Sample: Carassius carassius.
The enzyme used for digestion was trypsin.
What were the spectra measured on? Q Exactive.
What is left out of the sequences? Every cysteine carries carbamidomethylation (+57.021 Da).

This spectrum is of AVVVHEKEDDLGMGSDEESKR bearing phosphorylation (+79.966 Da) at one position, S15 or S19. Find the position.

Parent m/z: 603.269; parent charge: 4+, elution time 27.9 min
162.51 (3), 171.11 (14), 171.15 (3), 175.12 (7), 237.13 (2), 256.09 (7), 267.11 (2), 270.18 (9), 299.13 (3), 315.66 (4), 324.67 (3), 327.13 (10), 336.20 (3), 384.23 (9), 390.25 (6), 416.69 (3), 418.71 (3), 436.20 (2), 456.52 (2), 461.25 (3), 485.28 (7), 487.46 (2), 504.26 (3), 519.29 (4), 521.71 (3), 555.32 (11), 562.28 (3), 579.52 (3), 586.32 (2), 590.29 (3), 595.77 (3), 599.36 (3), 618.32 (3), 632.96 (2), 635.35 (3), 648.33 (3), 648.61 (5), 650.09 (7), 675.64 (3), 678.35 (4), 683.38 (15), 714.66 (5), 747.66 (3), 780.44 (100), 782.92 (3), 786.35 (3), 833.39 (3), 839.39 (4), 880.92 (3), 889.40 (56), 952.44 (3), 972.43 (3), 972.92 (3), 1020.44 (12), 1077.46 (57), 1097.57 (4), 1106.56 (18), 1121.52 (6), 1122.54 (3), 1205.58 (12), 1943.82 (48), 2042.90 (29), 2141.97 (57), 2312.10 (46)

So it is S15: AVVVHEKEDDLGMGS[Phospho]DEESKR. ion(s): y5²⁺ at 324.67, y3 at 390.25 and y4 at 519.29 | fits: S15 | does not fit: S19.

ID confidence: secure
Peaks accounted for: b2 (171.11) | y1 (175.12) | int(VH) (237.13) | int(HE) (267.11) | b3 (270.18) | y5-H2O²⁺ (315.66) | y5²⁺ (324.67) | int(VVH) (336.20) | y3 (390.25) | y7-H3PO4²⁺ (416.69) | b9²⁺ (504.26) | y4 (519.29) | y11-H3PO4²⁺ (595.77) | b11²⁺ (618.32) | b6 (635.35) | y5 (648.33) | y8-H3PO4 (889.40) | y17-H3PO4²⁺ (972.43) | y9-H3PO4 (1020.44) | y10-H3PO4 (1077.46) | b10 (1122.54) | y18-H3PO4 (2042.90) | y19-H3PO4 (2141.97)